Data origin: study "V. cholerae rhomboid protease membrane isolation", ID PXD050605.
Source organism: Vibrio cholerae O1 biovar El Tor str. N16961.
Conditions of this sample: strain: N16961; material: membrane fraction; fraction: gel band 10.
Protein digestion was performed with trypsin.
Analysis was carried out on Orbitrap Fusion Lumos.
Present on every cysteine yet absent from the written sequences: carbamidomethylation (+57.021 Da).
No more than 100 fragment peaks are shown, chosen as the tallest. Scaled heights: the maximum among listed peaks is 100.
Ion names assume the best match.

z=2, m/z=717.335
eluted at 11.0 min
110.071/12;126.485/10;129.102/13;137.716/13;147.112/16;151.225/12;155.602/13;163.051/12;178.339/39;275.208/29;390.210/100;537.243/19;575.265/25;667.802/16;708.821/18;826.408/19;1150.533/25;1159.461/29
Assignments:
147.112  y1 +K
275.208  y2 +K
826.408  y7
575.265  y10^2 +HDA
667.802  y12^2 +GQ
537.243  b5
1159.461  b11
129.102  a2
708.821  precursor-NH3^2
110.071  H immonium
First choice: VGQHDAYDSADKK - 99%
Modified residues: none; Elemental formula: C60H92N18O23; Theoretical neutral mass: 1432.6583 Da; Backbone bonds with an ion: 6 of 12; Organism: Vibrio cholerae; Neutral mass: 1432.655 Da; Order not shown by the fragments: G2-Q3, H4-D5, Y7-D11